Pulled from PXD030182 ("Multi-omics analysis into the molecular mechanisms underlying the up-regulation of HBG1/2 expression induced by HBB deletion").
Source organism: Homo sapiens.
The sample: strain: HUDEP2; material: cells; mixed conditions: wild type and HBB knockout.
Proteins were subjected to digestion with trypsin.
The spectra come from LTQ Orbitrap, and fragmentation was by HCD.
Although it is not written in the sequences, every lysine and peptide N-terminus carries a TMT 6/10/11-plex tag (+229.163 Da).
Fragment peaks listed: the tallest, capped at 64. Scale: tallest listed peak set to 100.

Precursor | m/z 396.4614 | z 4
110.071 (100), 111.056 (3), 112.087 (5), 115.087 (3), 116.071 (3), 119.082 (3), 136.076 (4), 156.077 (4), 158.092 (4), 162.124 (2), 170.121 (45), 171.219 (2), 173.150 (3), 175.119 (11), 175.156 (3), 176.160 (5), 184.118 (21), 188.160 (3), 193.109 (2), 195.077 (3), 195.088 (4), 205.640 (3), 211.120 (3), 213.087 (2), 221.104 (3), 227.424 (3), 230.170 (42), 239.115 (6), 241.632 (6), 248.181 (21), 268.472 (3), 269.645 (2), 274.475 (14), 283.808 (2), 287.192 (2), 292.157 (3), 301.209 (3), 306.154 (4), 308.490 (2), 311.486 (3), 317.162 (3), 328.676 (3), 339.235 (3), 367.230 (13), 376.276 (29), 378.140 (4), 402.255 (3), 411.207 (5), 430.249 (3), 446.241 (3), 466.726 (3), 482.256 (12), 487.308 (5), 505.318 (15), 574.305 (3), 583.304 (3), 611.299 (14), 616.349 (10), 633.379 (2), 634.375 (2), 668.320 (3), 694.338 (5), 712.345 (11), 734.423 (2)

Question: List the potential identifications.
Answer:
#1 HDETHTQEK	firm, 99%

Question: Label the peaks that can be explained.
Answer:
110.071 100 H immonium
111.056 3 ?
112.087 5 ?
115.087 3 ?
116.071 3 ?
119.082 3 ?
136.076 4 ?
156.077 4 ?
158.092 4 ?
162.124 2 ?
170.121 45 ?
171.219 2 ?
173.150 3 ?
175.119 11 ?
175.156 3 ?
176.160 5 ?
184.118 21 b1++
188.160 3 ?
193.109 2 ?
195.077 3 ?
195.088 4 ?
205.640 3 ?
211.120 3 internal-TH-CO
213.087 2 ?
221.104 3 internal-TH-H2O
227.424 3 ?
230.170 42 whole tag
239.115 6 internal-TH
241.632 6 b2++
248.181 21 ?
268.472 3 ?
269.645 2 ?
274.475 14 ?
283.808 2 b5+++
287.192 2 ?
292.157 3 ?
301.209 3 ?
306.154 4 b3++
308.490 2 ?
311.486 3 ?
317.162 3 ?
328.676 3 ?
339.235 3 a1
367.230 13 b1
376.276 29 y1
378.140 4 ?
402.255 3 ?
411.207 5 ?
430.249 3 ?
446.241 3 ?
466.726 3 b6-H2O++
482.256 12 b2
487.308 5 y2-H2O
505.318 15 y2
574.305 3 ?
583.304 3 a3
611.299 14 b3
616.349 10 y3-NH3
633.379 2 y3
634.375 2 ?
668.320 3 ?
694.338 5 b4-H2O
712.345 11 b4
734.423 2 y4

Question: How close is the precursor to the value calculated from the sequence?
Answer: The calculated m/z equals 396.4611; accordingly, the error equals +0.8 ppm.

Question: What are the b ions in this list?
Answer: b1, b2, b3, b4 and b5.